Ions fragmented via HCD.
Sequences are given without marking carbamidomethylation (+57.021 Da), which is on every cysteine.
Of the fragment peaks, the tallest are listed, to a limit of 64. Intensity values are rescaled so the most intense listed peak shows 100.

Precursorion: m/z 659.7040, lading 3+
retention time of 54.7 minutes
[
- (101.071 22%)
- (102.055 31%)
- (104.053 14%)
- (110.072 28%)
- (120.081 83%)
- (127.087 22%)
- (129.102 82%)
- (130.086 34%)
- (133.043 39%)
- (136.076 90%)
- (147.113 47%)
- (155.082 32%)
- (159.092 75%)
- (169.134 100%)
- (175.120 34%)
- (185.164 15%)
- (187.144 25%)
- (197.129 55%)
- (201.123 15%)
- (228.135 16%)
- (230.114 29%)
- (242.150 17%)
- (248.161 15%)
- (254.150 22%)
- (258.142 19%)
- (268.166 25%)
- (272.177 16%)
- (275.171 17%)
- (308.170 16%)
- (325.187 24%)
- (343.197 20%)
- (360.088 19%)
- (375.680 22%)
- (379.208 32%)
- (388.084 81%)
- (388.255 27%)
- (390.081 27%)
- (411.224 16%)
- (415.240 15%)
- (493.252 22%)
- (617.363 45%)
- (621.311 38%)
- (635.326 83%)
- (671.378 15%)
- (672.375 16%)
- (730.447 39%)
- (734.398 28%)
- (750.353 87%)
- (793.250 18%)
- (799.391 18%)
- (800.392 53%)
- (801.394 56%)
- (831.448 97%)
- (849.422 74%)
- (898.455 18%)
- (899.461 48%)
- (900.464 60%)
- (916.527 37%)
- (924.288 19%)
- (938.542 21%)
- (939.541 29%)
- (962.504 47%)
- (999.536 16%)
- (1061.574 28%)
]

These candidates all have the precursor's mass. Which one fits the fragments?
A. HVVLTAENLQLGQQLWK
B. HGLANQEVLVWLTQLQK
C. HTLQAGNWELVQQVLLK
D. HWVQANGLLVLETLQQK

It's B: HGLANQEVLVWLTQLQK.

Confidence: near certain, 99%
Annotation:
m/z 101.07: immonium Q
m/z 102.06: immonium E
m/z 110.07: immonium H
m/z 129.10: y1-H2O
m/z 130.09: y1-NH3
m/z 147.11: y1
m/z 159.09: immonium W
m/z 242.15: internal-GLA
m/z 258.14: y2-NH3
m/z 275.17: y2
m/z 308.17: b3
m/z 325.19: internal-LTQ-H2O
m/z 343.20: internal-LTQ
m/z 375.68: b7++
m/z 379.21: b4
m/z 388.26: y3
m/z 493.25: b5
m/z 617.36: y5
m/z 621.31: b6
m/z 730.45: y6
m/z 750.35: b7
m/z 849.42: b8
m/z 916.53: y7
m/z 962.50: b9
m/z 1061.57: b10